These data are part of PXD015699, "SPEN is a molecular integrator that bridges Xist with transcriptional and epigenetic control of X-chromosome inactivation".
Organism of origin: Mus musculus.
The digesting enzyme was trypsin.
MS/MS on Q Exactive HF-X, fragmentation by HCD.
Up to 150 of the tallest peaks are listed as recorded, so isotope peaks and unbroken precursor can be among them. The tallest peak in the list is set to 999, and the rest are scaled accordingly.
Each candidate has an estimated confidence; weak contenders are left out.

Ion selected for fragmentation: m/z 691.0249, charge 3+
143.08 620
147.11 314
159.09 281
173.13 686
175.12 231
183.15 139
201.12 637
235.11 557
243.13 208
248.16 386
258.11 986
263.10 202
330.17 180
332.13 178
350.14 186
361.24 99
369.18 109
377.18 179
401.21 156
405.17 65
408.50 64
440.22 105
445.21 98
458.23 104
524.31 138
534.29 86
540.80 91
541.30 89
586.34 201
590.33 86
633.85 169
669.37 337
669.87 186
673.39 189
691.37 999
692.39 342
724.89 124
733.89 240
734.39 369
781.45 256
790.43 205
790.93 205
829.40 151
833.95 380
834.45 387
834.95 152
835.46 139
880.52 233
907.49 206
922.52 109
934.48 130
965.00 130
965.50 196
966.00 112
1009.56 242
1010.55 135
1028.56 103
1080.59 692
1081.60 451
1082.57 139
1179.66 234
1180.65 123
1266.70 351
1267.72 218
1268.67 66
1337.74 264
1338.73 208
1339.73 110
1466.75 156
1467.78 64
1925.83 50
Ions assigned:
b(3) 258.11
y(9) 1080.59
int. SL-CO 173.13
int. SL 201.12
b(2) 143.08
int. FS 235.11
y(9) isotope 1081.60
y(15)^2 isotope 834.45
y(2) 248.16
y(15)^2 833.95
y(13)^2 isotope 734.39
y(11) 1266.70
y(12)^2 669.37
y(1) 147.11
y(12) 1337.74
y(6) 781.45
y(8) 1009.56
y(13)^2 733.89
y(10) 1179.66
y(7) 880.52
y(12) isotope 1338.73
int. LE 243.13
y(16)^2 907.49
y(14)^2 isotope 790.93
y(14)^2 790.43
int. DF 263.10
y(17)^2 isotope 965.50
int. DFS 350.14
y(12)^2 isotope 669.87
a(4) 377.18
int. DFS-H2O 332.13
y(11)^2 633.85
int. SLEA 401.21
y(15)^2 2nd isotope 834.95
y(4) 524.31
y(17)^2 965.00
y(13)-H2O^2 724.89
y(10) isotope 1180.65
y(17)^2 2nd isotope 966.00
y(12) 2nd isotope 1339.73
y(3) 361.24
y(9)^2 540.80
y(9)^2 isotope 541.30
int. KEYI 534.29
y(10)^2 590.33
b(4) 405.17
Interpretation: AADFSLEASVAEVKEYITK
Assignment confidence: almost certain, 99%
Modified residues: none
Calculated mass: 2070.0521 Da
Explained intensity: 74%
Bonds covered: 16 of 18
Protein: Kinetochore-associated protein DSN1 homolog (Dsn1, Q9CYC5)
Position in protein: 198-216